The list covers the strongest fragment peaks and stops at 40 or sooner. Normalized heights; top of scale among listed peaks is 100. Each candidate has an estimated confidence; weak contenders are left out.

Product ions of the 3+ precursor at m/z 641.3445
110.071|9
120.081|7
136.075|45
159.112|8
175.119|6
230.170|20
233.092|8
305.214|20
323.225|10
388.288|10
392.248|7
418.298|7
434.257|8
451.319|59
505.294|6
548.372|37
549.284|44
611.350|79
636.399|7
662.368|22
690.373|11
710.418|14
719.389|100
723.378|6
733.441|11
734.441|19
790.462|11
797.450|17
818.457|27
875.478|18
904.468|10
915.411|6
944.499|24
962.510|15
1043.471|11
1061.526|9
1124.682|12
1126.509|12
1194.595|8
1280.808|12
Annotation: 451.32: y1+ +K[+304.2071] | 611.35: y2+ +C[+57.0215] | 710.42: y3+ +V | 797.45: y4+ +S | 434.26: b1+ +[+304.2071]-E | 549.28: b2+ +D | 662.37: b3+ +I | 719.39: b4+ +G | 818.46: b5+ +V | 875.48: b6+ +G | 962.51: b7+ +S | 944.50: b7-H2O+ | 1194.60: b9-H2O+ | 790.46: a5+ | 136.08: immonium Y | 305.21: whole tag
Interpretation: [+304.2071]-EDIGVGSYSVC[+57.0215]K[+304.2071] - 99%
PTMs: a TMTpro tag on the N-terminus, carbamidomethylation on C11 and a TMTpro tag on K12
Monoisotopic mass: 1921.0112 Da
Matched intensity: 66%
Bond coverage: 11 of 11
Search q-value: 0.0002
Precursor neutral mass: 1921.012 Da
Residues whose order the peaks leave open: none

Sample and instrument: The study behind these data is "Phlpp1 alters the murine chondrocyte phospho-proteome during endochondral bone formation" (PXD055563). Sampled organism(s): Mus musculus. Cleaved with trypsin. Data acquired on Orbitrap Fusion Lumos.